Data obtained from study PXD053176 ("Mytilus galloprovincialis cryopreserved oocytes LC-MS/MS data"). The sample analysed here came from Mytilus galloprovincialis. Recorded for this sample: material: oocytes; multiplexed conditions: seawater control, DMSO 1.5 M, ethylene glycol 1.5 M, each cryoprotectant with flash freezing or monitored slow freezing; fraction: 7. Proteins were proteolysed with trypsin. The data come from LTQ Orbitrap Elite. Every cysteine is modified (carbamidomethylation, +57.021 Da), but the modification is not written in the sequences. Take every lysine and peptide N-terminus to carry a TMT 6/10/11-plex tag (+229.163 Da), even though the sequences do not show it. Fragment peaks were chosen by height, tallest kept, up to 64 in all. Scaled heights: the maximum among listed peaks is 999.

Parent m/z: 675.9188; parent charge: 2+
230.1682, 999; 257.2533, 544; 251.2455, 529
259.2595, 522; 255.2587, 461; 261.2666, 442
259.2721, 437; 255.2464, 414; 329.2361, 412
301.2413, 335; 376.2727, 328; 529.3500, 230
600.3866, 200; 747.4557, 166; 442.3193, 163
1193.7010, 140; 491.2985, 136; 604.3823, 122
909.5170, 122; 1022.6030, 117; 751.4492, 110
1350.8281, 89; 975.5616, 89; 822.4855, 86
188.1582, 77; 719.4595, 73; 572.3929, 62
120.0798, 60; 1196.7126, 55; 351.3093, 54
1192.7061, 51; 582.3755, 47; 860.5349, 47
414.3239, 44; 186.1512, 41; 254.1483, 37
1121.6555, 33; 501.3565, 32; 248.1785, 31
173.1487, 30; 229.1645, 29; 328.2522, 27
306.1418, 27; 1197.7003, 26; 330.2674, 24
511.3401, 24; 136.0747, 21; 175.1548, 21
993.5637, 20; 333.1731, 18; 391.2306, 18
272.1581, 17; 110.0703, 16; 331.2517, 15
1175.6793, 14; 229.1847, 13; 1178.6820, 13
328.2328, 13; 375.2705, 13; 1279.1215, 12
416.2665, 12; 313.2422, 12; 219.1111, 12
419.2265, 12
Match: VLSAFLDK
Certainty: secure
Other contenders: none
Modified residues: only the fixed ones | Chemical formula: C58[13C]8H109N11[15N]2O16 | Theoretical neutral mass: 1349.8324 Da | Matched intensity: 50% | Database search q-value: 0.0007 | Precursor neutral mass: 1349.823 Da | Residues whose order the peaks leave open: none
Annotation: intact tag 230.1682 | b1 329.2361 | a1 301.2413 | y1 376.2727 | b3 529.3500 | b4 600.3866 | b5 747.4557 | b2 442.3193 | y2 491.2985 | y3 604.3823 | y6 909.5170 | y7 1022.6030 | y4 751.4492 | prec 1350.8281 | b7 975.5616 | y5 822.4855 | a5 719.4595 | a4 572.3929 | imm F 120.0798 | b4-H2O 582.3755 | b6 860.5349 | a2 414.3239 | internal LSA-H2O 254.1483 | a3 501.3565 | internal SAF 306.1418 | b3-H2O 511.3401 | internal LSA 272.1581 | internal LSAF 419.2265